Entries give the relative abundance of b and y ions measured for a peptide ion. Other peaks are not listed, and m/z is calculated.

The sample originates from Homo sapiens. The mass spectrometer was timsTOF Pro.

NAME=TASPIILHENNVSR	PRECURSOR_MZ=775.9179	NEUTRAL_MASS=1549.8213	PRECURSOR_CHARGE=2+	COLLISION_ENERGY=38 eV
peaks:
#1 470.261,100 <b5>
#2 718.348,64 <y6>
#3 833.488,37 <b8>
#4 855.407,79 <y7>
#5 968.491,34 <y8>
#6 1081.575,31 <y9>
#7 1194.659,34 <y10>
#8 1291.712,38 <y11>

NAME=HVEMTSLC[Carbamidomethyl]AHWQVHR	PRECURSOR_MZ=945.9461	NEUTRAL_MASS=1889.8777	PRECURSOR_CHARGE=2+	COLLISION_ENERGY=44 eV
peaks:
#1 237.135,19 <b2>
#2 366.177,67 <b3>
#3 411.246,62 <y3>
#4 598.265,35 <b5>
#5 685.297,72 <b6>
#6 725.384,41 <y5>
#7 862.443,37 <y6>
#8 958.412,100 <b8>
#9 1093.511,47 <y8>
#10 1206.595,29 <y9>
#11 1293.627,8 <y10>
#12 1525.715,42 <y12>

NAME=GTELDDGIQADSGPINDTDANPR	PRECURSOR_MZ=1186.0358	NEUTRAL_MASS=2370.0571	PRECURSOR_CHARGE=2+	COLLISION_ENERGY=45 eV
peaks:
#1 272.172,72 <y2>
#2 688.278,70 <b7>
#3 788.353,88 <y7>
#4 801.362,100 <b8>
#5 902.396,54 <y8>
#6 929.421,91 <b9>
#7 1000.458,57 <b10>
#8 1112.533,52 <y10>
#9 1169.555,72 <y11>
#10 1202.517,10 <b12>
#11 1256.587,44 <y12>
#12 1259.539,53 <b13>
#13 1469.675,76 <b15>
#14 1570.709,58 <y15>

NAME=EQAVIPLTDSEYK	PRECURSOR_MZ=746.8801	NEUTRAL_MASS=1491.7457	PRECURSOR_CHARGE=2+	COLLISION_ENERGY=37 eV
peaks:
#1 428.214,45 <b4>
#2 541.298,52 <b5>
#3 742.325,16 <y6>
#4 855.409,49 <y7>
#5 952.462,100 <y8>
#6 1065.546,58 <y9>
#7 1164.615,59 <y10>
#8 1235.652,73 <y11>

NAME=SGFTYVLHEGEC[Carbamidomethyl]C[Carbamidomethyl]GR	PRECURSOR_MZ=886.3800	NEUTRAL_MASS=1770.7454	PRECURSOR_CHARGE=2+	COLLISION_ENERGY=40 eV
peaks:
#1 393.177,66 <b4>
#2 552.202,90 <y4>
#3 655.309,36 <b6>
#4 681.244,100 <y5>
#5 738.266,63 <y6>
#6 768.393,56 <b7>
#7 867.308,46 <y7>
#8 905.452,38 <b8>
#9 1004.367,65 <y8>
#10 1034.494,42 <b9>
#11 1117.451,48 <y9>
#12 1216.520,8 <y10>
#13 1379.583,32 <y11>
#14 1627.699,16 <y13>

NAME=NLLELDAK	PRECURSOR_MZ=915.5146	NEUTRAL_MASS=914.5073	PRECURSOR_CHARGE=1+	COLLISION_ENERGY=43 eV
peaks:
#1 333.177,56 <y3>
#2 470.261,54 <b4>
#3 575.304,74 <y5>
#4 583.345,70 <b5>
#5 688.388,100 <y6>

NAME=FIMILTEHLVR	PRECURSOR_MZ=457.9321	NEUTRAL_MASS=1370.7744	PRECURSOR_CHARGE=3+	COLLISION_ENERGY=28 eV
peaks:
#1 261.160,63 <b2>
#2 377.714,60 <y6^2+>
#3 387.271,58 <y3>
#4 434.256,100 <y7^2+>
#5 490.798,5 <y8^2+>
#6 505.284,27 <b4>
#7 524.330,80 <y4>
#8 653.373,17 <y5>
#9 754.421,36 <y6>
#10 867.505,80 <y7>
#11 980.589,25 <y8>

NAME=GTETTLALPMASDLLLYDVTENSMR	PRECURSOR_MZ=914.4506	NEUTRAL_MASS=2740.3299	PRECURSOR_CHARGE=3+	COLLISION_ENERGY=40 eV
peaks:
#1 507.234,91 <y4>
#2 557.745,9 <y9^2+>
#3 603.298,84 <b6>
#4 636.277,75 <y5>
#5 674.336,76 <b7>
#6 737.325,100 <y6>
#7 787.420,19 <b8>
#8 836.393,50 <y7>
#9 951.420,80 <y8>
#10 977.966,94 <y17^2+>
#11 1034.508,81 <y18^2+>
#12 1086.550,20 <b11>
#13 1114.483,83 <y9>
#14 1227.567,34 <y10>
#15 1227.616,64 <y22^2+>
#16 1340.651,26 <y11>
#17 1401.693,37 <b14>

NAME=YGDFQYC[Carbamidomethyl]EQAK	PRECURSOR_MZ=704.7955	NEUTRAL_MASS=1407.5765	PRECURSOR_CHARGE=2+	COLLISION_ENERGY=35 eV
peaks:
#1 483.187,100 <b4>
#2 611.246,53 <b5>
#3 635.282,80 <y5>
#4 774.309,50 <b6>
#5 798.345,62 <y6>
#6 1188.499,8 <y9>
#7 1191.441,40 <b9>
#8 1245.521,73 <y10>

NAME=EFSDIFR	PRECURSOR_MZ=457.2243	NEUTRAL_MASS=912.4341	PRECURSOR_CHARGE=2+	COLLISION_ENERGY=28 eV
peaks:
#1 322.187,77 <y2>
#2 435.271,71 <y3>
#3 479.177,43 <b4>
#4 550.298,81 <y4>
#5 637.330,100 <y5>
#6 784.399,59 <y6>